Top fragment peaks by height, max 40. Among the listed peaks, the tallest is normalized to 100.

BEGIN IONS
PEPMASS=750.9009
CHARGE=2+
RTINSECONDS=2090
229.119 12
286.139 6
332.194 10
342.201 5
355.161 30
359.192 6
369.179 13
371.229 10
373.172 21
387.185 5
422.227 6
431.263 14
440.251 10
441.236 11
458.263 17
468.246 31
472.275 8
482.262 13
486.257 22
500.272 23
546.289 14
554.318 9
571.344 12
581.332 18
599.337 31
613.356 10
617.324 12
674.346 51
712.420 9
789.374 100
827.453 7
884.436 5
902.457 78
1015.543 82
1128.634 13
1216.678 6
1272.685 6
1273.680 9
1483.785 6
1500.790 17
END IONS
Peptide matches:
- VEGSILIDGADVNAK (prob. 99%)
Molecular formula: C64H109N17O24
Calculated monoisotopic mass: 1499.7831 Da
Precursor error: +2.7 ppm
Bond coverage: 11 of 14
From protein: Phosphate import ATP-binding protein PstB (pstB, B8GYG4)
Observed mass: 1499.787 Da
Order not shown by the fragments: V1-E2, N13-K15
Fragment matches:
ion	m/z
y8	789.374
y10	1015.543
y9	902.457
y7	674.346
b5-H2O	468.246
b6	599.337
b4-H2O	355.161
b5	486.257
b4	373.172
b6-H2O	581.332
a5	458.263
prec	1500.790
y5	546.289
y4	431.263
y11	1128.634
a6	571.344
y6	617.324
b2	229.119
int(GSIL)	371.229
y3	332.194
y13 iso1	1273.680
b7	712.420
b8	827.453
y13	1272.685
b3	286.139
y9-H2O	884.436
int(LID)	342.201
int(EGSI)	387.185

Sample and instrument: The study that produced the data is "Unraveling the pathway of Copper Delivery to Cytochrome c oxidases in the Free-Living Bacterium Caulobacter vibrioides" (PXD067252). The specimen is from Caulobacter vibrioides NA1000. The sample: strain: NA1000; material: whole cells. Enzyme: trypsin. Mass spectrometer: timsTOF Pro.